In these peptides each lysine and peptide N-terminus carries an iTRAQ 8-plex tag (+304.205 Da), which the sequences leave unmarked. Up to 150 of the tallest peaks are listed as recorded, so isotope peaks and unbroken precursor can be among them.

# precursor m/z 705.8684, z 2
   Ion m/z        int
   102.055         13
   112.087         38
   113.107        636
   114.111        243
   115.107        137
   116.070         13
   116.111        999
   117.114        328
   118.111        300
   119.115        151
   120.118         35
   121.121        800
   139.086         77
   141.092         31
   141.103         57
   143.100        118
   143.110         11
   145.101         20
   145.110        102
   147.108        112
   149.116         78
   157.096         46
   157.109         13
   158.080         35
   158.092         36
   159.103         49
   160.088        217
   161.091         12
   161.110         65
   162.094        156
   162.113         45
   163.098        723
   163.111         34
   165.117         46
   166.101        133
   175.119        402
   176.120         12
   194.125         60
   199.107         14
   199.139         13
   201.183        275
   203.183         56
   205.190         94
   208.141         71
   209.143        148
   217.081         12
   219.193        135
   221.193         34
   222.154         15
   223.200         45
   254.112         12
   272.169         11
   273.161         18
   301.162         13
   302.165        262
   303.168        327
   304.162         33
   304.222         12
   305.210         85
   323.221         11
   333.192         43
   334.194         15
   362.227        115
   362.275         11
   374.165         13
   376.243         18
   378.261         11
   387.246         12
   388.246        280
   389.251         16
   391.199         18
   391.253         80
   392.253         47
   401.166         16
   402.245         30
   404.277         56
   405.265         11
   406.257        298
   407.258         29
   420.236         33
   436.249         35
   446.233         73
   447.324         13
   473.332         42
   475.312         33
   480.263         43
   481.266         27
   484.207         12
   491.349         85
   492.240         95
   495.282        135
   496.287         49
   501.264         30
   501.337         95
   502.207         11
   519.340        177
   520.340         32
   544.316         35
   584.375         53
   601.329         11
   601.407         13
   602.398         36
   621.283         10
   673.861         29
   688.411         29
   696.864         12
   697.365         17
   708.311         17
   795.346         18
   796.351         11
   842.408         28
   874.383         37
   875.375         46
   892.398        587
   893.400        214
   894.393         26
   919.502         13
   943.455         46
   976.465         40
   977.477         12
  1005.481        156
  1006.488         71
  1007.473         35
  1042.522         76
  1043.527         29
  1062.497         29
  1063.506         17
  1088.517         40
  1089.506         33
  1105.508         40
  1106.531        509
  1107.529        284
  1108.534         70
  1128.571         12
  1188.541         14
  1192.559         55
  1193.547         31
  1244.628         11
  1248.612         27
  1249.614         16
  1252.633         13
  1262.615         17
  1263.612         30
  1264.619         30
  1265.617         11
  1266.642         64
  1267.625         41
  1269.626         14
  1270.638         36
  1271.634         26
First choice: TIPSSETSER
Confidence: high
Mods: only the fixed ones | Calculated monoisotopic mass: 1409.7305 Da | Mass error: -5.8 ppm | Share of listed intensity explained: 47% | Backbone bonds with an ion: 8 of 9 | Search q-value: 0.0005 | From protein: B-cell CLL/lymphoma 7 protein family member A (A0A3Q1F3B5) | Protein positions: 143-152 | Precursor neutral mass: 1409.722 Da | Stretches of unproven order: T7-S8
What each peak is: immonium E (102.055), immonium R-NH3 (112.087), reporter ion (113.107), reporter ion (114.111), reporter ion (115.107), reporter ion (116.111), reporter ion (117.114), reporter ion (118.111), reporter ion (119.115), reporter ion (120.118), reporter ion (121.121), y_1-H2O (157.109), y_1-NH3 (158.092), y_1 (175.119), y_1 isotope (176.120), y_2 (304.162), whole tag (305.210), y_3-NH3 (374.165), a_1 (378.261), internal PSSE (401.166), b_1 (406.257), b_1 isotope (407.258), a_2 (491.349), y_4 (492.240), b_2-H2O (501.337), b_2 (519.340), b_2 isotope (520.340), y_5 (621.283), parent-H2O++ (696.864), parent-NH3++ (697.365), y_6 (708.311), y_7 (795.346), y_7 isotope (796.351), y_8-H2O (874.383), y_8-NH3 (875.375), y_8 (892.398), y_8 isotope (893.400), b_6 (919.502), y_9 (1005.481), y_9 isotope (1006.488)

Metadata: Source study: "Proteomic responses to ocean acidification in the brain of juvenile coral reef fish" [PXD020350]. Sample: Acanthochromis polyacanthus. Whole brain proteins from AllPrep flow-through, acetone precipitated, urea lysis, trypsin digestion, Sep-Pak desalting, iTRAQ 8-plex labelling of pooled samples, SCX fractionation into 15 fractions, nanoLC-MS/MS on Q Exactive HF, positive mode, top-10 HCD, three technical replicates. The sample: material: whole brain; time: juvenile, 5 weeks old; extract: protein, tryptic peptides, SCX fractionated; mixed channels: control and elevated CO2 (short-term, long-term, inter-generational) for sensitive and tolerant parental phenotypes. Digestion: trypsin. The data come from Q Exactive HF.